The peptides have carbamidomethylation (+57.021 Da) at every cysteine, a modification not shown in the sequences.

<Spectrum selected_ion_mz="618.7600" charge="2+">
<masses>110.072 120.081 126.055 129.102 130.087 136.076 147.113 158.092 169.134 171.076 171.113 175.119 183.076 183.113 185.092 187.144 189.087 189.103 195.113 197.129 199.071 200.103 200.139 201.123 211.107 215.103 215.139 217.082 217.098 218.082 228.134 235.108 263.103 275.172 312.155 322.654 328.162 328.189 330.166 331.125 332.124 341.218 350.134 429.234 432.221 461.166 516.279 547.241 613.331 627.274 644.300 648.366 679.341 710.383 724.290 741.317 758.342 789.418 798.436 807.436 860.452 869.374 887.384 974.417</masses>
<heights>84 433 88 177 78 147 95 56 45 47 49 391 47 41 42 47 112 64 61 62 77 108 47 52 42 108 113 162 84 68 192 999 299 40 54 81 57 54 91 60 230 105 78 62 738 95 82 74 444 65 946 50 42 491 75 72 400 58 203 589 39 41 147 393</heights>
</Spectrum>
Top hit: N[+0.9840]FSENPDGAER (secure, 98%)
Mods: deamidation on N1
Bonds covered: 7 of 10
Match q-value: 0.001
Source protein: Plasminogen activator inhibitor 1 RNA-binding protein (LOC118266810, A0A2H1WD76)
Protein's organism: Spodoptera frugiperda
Measured neutral mass: 1235.505 Da
Labelled peaks:
120.081,Imm-F
158.092,y1-NH3
175.119,y1
189.087,int(SE-CO)
199.071,int(SE-H2O)
217.082,int(SE)
235.108,a2
263.103,b2
322.654,y6(2+)
331.125,int(SEN)
332.124,b3-H2O
350.134,b3
432.221,y4
461.166,b4-H2O
547.241,y5
627.274,y6-NH3
644.300,y6
741.317,y7-NH3
758.342,y7
869.374,y8-H2O
887.384,y8
974.417,y9

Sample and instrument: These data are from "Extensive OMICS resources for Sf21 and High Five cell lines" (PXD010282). Organisms in this study: Spodoptera frugiperda and Trichoplusia ni. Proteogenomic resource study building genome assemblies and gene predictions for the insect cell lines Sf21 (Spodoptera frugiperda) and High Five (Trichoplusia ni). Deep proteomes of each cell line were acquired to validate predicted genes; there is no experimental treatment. The sample: strain: Sf21; material: cells; extract: tryptic peptides, high pH reversed-phase prefractionated; method: MaxQuant Andromeda peak list, HCD FTMS. Peptides were produced with trypsin as the protease. Multiply charged fragments may be listed at their singly charged m/z, since the data were charge-deconvoluted.